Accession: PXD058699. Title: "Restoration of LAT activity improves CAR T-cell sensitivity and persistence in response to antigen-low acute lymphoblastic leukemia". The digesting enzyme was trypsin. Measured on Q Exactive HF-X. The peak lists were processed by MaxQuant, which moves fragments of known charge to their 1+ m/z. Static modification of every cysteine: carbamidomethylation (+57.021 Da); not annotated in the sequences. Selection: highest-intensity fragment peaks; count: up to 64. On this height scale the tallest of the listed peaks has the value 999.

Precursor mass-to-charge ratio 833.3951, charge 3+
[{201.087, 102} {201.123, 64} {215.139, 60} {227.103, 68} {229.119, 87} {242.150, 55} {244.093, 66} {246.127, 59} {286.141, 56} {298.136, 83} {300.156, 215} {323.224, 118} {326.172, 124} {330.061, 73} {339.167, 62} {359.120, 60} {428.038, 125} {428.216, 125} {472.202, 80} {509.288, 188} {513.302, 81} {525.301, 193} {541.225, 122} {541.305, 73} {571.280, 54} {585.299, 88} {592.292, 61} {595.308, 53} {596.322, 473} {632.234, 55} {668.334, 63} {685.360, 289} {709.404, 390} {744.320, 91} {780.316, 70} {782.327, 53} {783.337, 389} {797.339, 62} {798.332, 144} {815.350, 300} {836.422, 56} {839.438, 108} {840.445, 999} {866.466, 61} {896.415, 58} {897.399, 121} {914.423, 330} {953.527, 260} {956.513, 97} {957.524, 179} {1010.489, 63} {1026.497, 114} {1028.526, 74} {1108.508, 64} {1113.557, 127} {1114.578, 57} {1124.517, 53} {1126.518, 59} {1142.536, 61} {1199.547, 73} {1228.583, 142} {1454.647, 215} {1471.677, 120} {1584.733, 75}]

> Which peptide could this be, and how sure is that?
- AEGSDVANAVLDGADCIMLSGETAK[+4.0251] [near certain, 99%]

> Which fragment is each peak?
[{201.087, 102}[b2] {201.123, 64}[int LS] {215.139, 60}[none] {227.103, 68}[none] {229.119, 87}[int LD] {242.150, 55}[none] {244.093, 66}[int DGA] {246.127, 59}[none] {286.141, 56}[int DVA] {298.136, 83}[none] {300.156, 215}[none] {323.224, 118}[y3] {326.172, 124}[none] {330.061, 73}[none] {339.167, 62}[none] {359.120, 60}[int DGAD] {428.038, 125}[none] {428.216, 125}[none] {472.202, 80}[none] {509.288, 188}[y5] {513.302, 81}[none] {525.301, 193}[none] {541.225, 122}[b6-H2O] {541.305, 73}[none] {571.280, 54}[none] {585.299, 88}[none] {592.292, 61}[none] {595.308, 53}[none] {596.322, 473}[y6] {632.234, 55}[none] {668.334, 63}[none] {685.360, 289}[none] {709.404, 390}[y7] {744.320, 91}[b8] {780.316, 70}[none] {782.327, 53}[none] {783.337, 389}[none] {797.339, 62}[b9-H2O] {798.332, 144}[b9-NH3] {815.350, 300}[b9] {836.422, 56}[none] {839.438, 108}[none] {840.445, 999}[y8] {866.466, 61}[none] {896.415, 58}[b10-H2O] {897.399, 121}[b10-NH3] {914.423, 330}[b10] {953.527, 260}[y9] {956.513, 97}[none] {957.524, 179}[none] {1010.489, 63}[b11-NH3] {1026.497, 114}[none] {1028.526, 74}[none] {1108.508, 64}[none] {1113.557, 127}[y10] {1114.578, 57}[none] {1124.517, 53}[b12-H2O] {1126.518, 59}[none] {1142.536, 61}[b12] {1199.547, 73}[b13] {1228.583, 142}[y11] {1454.647, 215}[y14-NH3] {1471.677, 120}[y14] {1584.733, 75}[none]]

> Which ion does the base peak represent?
The peak at m/z 840.445 belongs to y8, i.e. the last 8 residues (MLSGETAK), charge 1+.